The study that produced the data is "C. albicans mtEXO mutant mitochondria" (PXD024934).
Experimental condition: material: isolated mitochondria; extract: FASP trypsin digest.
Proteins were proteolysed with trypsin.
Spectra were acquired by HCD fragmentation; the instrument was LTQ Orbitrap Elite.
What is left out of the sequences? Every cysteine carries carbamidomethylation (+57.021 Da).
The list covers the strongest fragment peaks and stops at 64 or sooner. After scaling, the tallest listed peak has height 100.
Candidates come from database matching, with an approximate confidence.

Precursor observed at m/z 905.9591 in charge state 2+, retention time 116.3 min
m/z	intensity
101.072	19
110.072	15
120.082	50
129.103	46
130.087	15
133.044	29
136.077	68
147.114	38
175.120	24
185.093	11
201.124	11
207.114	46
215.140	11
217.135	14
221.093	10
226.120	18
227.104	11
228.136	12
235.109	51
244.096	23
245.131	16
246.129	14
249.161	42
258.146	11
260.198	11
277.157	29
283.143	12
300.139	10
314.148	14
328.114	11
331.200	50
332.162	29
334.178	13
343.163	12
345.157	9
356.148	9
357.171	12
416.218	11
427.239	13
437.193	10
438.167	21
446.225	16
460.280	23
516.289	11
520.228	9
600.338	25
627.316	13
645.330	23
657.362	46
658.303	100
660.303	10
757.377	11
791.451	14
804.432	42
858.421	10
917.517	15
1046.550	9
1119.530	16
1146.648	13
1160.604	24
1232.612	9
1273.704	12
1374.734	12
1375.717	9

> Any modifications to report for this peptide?
No modification to report.

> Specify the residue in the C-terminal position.
Lysine (K).

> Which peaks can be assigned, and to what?
Imm-Q (101.07), Imm-F (120.08), y1-H2O (129.10), y1-NH3 (130.09), Imm-C(cam) (133.04), Imm-Y (136.08), y1 (147.11), a2 (249.16), y2-H2O (258.15), b2 (277.16), internal GPQ (283.14), b3 (437.19), b4-H2O (520.23), y5 (600.34), y6 (657.36), y7 (804.43), y8 (917.52), y9 (1046.55), y10 (1160.60), y11 (1273.70), y12 (1374.73)

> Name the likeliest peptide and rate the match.
* IYCTLNEIFGPQVEK	high, 99%
Probable second peptide in the scan: SFVDQINFTVPDDPSK, 2+, precursor 904.94. Ions: b2 (235.11), y3 (331.20), b3 (334.18), y4 (446.23), y7 (757.38)